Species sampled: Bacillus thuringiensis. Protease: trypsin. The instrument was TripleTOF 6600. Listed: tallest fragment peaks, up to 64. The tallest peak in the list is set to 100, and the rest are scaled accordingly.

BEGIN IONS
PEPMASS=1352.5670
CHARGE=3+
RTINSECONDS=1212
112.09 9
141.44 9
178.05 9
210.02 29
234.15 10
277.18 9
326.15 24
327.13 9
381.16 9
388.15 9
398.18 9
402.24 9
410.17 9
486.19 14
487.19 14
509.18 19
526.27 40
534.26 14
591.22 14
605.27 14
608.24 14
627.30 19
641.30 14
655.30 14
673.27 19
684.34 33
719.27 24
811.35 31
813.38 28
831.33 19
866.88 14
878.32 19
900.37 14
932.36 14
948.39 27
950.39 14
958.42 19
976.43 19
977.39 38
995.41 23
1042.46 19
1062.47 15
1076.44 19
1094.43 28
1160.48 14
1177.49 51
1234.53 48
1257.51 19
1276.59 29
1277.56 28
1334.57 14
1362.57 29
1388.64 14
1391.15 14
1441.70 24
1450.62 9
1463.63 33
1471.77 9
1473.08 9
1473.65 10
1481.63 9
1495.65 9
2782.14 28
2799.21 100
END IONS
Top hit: FSNC[Carbamidomethyl]VEEEVYPNNTVTC[Carbamidomethyl]NNYTGTQEEYEGTYTSR (fairly confident, 90%)
Chemical formula: C170H247N45O67S2; Calculated mass: 4054.6745 Da; Explained intensity: 45%; Order not fixed by the main ion series: F1-C4, E6-V9, P11-Y20, T21-G22, T30-R34
Identified fragments: 627.30 -> y5, 684.34 -> y6, 813.38 -> y7, 976.43 -> y8, 1234.53 -> y10, 1362.57 -> y11, 1463.63 -> y12, 811.35 -> y14^2, 2799.21 -> y24, 1481.63 -> y25^2, 509.18 -> b4, 608.24 -> b5, 1094.43 -> b9, 1257.51 -> b10, 398.18 -> y7-H2O^2, 958.42 -> y8-H2O, 673.27 -> y11-NH3^2, 2782.14 -> y24-NH3, 591.22 -> b5-NH3, 719.27 -> b6-H2O, 1076.44 -> b9-H2O, 1450.62 -> b12-H2O, 112.09 -> immonium R-NH3